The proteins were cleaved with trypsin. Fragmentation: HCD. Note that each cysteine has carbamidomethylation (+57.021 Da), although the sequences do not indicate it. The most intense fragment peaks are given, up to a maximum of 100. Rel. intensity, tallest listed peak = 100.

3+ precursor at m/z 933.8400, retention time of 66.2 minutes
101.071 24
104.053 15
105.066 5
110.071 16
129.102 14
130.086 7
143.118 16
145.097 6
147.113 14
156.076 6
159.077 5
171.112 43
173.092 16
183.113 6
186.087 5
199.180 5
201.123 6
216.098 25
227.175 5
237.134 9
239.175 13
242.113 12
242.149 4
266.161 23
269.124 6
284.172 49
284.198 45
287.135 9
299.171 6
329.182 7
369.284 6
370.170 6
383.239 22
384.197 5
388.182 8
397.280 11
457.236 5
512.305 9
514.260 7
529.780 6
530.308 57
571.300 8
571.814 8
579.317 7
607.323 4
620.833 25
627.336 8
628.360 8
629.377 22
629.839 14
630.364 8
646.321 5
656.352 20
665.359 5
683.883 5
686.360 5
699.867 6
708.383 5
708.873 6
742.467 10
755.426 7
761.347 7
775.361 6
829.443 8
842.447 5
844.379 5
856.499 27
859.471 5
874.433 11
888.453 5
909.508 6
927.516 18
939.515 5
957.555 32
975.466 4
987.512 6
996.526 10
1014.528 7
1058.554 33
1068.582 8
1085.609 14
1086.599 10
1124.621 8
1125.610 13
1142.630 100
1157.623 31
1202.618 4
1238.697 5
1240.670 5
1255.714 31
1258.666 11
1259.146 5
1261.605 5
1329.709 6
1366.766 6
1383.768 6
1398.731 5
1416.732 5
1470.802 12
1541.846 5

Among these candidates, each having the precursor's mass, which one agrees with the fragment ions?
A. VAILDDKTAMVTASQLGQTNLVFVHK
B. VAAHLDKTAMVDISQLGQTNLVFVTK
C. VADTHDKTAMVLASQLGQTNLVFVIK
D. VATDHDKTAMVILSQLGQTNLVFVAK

Answer A: VAILDDKTAMVTASQLGQTNLVFVHK.

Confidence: confident
Explained peaks: 101.07 [Imm-Q], 104.05 [Imm-M], 110.07 [Imm-H], 129.10 [y1-H2O], 130.09 [y1-NH3], 143.12 [a2], 145.10 [internal-TA-CO], 147.11 [y1], 159.08 [internal-AS], 171.11 [b2], 173.09 [internal-TA], 183.11 [internal-VT-H2O], 186.09 [internal-GQ], 199.18 [internal-IL-CO], 201.12 [internal-VT], 216.10 [internal-SQ], 227.18 [internal-IL], 237.13 [internal-VH], 242.15 [internal-QL], 266.16 [y2-H2O], 269.12 [internal-ASQ-H2O], 284.17 [y2], 284.20 [b3], 287.14 [internal-ASQ], 299.17 [internal-QLG], 329.18 [internal-SQL], 369.28 [a4], 383.24 [y3], 388.18 [internal-TASQ], 397.28 [b4], 512.31 [b5], 529.78 [b10²⁺], 530.31 [y4], 571.81 [y10²⁺], 579.32 [b11²⁺], 620.83 [b12-H2O²⁺], 627.34 [b6], 628.36 [y11²⁺], 629.38 [y5], 629.84 [b12²⁺], 656.35 [b13-H2O²⁺], 665.36 [b13²⁺], 683.88 [y12-NH3²⁺], 699.87 [b14-H2O²⁺], 708.87 [b14²⁺], 742.47 [y6], 755.43 [b7], 829.44 [b16²⁺], 856.50 [y7], 909.51 [b9-H2O], 927.52 [b9], 957.56 [y8], 1014.53 [y19-NH3²⁺], 1058.55 [b10], 1068.58 [y9-NH3], 1085.61 [y9], 1124.62 [y10-H2O], 1125.61 [y10-NH3], 1142.63 [y10], 1157.62 [b11], 1238.70 [y11-NH3], 1240.67 [b12-H2O], 1255.71 [y11], 1258.67 [b12], 1329.71 [b13], 1383.77 [y12], 1398.73 [b14-H2O], 1416.73 [b14], 1470.80 [y13], 1541.85 [y14]